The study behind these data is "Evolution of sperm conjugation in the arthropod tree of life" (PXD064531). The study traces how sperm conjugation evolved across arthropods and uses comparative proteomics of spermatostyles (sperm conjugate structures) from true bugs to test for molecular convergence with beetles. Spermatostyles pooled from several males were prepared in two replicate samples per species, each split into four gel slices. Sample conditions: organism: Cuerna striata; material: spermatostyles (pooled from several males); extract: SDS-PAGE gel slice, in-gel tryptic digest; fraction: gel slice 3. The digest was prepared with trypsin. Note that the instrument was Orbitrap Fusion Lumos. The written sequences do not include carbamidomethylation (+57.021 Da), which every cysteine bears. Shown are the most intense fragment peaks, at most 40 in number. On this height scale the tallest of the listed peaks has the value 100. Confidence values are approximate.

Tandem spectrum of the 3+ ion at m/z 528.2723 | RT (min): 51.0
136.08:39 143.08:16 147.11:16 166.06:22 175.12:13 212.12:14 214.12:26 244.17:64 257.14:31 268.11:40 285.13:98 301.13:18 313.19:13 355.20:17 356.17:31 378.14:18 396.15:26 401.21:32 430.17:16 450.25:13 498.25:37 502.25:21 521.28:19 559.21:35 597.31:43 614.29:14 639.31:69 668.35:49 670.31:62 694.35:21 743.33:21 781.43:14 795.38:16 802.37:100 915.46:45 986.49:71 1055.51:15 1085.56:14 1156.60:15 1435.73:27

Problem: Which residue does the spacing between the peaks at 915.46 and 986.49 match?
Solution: Taking the difference yields 71.03, in agreement with alanine (A), residue mass 71.04.

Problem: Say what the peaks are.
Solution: 147.11 is y1 | 244.17 is y2 | 502.25 is y4 | 639.31 is y5 | 802.37 is y6 | 915.46 is y7 | 986.49 is y8 | 1085.56 is y9 | 1156.60 is y10 | 1435.73 is y13 | 285.13 is b2 | 356.17 is b3 | 498.25 is b5 | 597.31 is b6 | 668.35 is b7 | 781.43 is b8 | 355.20 is y3-H2O | 257.14 is a2 | 143.08 is AA internal | 214.12 is AAA internal | 301.13 is YH internal | 313.19 is AAAV internal | 378.14 is HEE-H2O internal | 396.15 is HEE internal | 430.17 is YHE internal | 559.21 is YHEE internal | 136.08 is imm(Y)

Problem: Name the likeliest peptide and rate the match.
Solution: {"FHAAAVAIYHEEPK": "99%"}

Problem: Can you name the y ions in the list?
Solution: y1, y2, y4, y5, y6, y7, y8, y9, y10 and y13.

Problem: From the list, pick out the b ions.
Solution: b2, b3, b5, b6, b7 and b8.

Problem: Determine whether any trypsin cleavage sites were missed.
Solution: Zero missed sites.

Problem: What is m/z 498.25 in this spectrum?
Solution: The annotation at m/z 498.25 is b5, which stands for the first 5 residues (FHAAA), charge 1+.